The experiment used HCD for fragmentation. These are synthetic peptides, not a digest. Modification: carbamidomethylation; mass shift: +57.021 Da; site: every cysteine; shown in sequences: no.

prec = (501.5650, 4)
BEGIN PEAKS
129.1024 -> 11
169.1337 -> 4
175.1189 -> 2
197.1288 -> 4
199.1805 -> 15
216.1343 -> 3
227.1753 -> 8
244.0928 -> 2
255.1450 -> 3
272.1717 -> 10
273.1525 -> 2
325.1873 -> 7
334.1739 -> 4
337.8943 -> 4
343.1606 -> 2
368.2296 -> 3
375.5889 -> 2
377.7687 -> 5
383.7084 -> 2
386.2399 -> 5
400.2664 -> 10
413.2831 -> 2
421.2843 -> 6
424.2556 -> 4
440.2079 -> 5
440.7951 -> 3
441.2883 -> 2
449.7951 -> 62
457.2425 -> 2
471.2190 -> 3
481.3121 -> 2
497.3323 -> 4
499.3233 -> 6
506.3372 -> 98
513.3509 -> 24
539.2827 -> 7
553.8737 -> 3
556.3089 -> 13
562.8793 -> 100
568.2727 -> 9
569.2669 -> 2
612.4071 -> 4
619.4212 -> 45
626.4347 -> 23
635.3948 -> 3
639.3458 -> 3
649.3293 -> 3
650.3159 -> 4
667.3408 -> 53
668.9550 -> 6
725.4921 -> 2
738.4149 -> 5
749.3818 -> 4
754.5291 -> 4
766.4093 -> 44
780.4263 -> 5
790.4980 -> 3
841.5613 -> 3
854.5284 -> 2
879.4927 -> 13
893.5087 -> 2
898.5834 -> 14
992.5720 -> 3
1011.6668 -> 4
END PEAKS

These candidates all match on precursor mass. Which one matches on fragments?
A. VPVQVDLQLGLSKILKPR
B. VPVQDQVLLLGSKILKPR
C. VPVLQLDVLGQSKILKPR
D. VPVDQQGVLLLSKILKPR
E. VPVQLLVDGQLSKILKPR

The peptide is VPVQDQVLLLGSKILKPR (B).

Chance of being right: 0.99
Peak annotations: 562.8793 y10^2+, 506.3372 y9^2+, 449.7951 y8^2+, 667.3408 b6, 619.4212 y11^2+, 766.4093 b7, 513.3509 y4, 626.4347 y5, 199.1805 LL-CO internal, 898.5834 y8, 879.4927 b8, 400.2664 y3, 272.1717 y2, 568.2727 PVQDQ internal, 227.1753 LL internal, 325.1873 PVQ internal, 539.2827 b5, 421.2843 y7^2+, 668.9550 y12^2+, 377.7687 y6^2+, 386.2399 LGSK internal, 738.4149 a7, 754.5291 y6, 169.1337 a2, 650.3159 b6-NH3, 1011.6668 y9, 337.8943 y9^3+, 749.3818 b7-NH3, 497.3323 y9-H2O^2+, 424.2556 b4, 197.1288 b2, 639.3458 a6, 553.8737 y10-H2O^2+, 216.1343 SK internal, 255.1450 y2-NH3, 635.3948 y17^3+, 841.5613 y7, 649.3293 b6-H2O, 790.4980 y14^2+, 992.5720 b9, 471.2190 VQDQ internal, 854.5284 y15^2+, 375.5889 y10^3+, 175.1189 y1, 413.2831 y11^3+, 343.1606 VQD internal, 244.0928 QD internal